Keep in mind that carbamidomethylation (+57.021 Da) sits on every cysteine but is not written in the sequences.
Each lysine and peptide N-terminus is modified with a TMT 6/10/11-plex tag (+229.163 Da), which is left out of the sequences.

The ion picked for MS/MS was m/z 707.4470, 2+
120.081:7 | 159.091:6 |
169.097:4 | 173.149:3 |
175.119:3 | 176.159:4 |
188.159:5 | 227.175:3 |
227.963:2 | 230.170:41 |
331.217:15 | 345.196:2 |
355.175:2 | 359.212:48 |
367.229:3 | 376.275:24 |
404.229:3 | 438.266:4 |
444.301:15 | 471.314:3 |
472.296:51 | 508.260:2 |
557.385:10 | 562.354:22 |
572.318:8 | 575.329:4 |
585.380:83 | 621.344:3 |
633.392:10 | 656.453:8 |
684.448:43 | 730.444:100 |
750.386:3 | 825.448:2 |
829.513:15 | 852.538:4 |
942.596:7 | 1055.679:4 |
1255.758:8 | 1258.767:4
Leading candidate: EILVPAWK
Conf.: high, 99%
Modifications: only the fixed ones | Precursor mass error: -0.2 ppm | Intensity explained: 87% | Cleavages seen: 7 of 7 | From protein: IP17715p (Dmel\CG15615, A1ZAJ7) | Protein positions: 140-147
Marked peaks: 159.09: imm. W, 169.10: internal PA, 227.18: internal IL, 230.17: whole tag, 331.22: a1, 355.18: internal PAW, 359.21: b1, 376.28: y1, 444.30: a2, 472.30: b2, 557.39: a3, 562.35: y2, 585.38: b3, 633.39: y3, 656.45: a4, 684.45: b4, 730.44: y4, 829.51: y5, 852.54: b6, 942.60: y6, 1055.68: y7

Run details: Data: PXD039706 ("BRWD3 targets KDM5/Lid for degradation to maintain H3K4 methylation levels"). Species of origin: Drosophila melanogaster. Recorded for this sample: material: embryos; time: 18-24 h after egg laying; extract: anti-HA immunoprecipitation; mixed conditions: BRWD3-HA IP and Oregon-R control IP, 3 replicates each. For digestion, trypsin was used. Data were collected with HCD fragmentation on Orbitrap Fusion.